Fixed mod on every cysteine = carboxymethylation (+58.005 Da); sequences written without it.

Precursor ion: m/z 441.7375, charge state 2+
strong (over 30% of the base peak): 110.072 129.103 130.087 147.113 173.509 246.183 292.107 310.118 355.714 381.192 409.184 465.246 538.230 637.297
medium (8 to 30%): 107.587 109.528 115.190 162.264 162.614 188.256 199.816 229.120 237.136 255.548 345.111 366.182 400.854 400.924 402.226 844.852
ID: GDHVEVVK
Conf.: very strong, 98%
PTMs: none
Calculated monoisotopic mass: 881.4607 Da
Share of listed intensity explained: 71%
Backbone bonds with an ion: 6 of 7
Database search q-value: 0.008
Precursor neutral mass: 881.460 Da
Explained peaks: 110.072 H immonium, 129.103 y1-H2O, 130.087 y1-NH3, 147.113 y1, 229.120 int(VE), 237.136 int(HV), 246.183 y2, 292.107 b3-H2O, 310.118 b3, 355.714 y6 2+, 381.192 a4, 409.184 b4, 465.246 int(HVEV), 538.230 b5, 637.297 b6

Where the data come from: Species: Mytilus edulis. Protease for the digest: trypsin. Instrument | Orbitrap Fusion.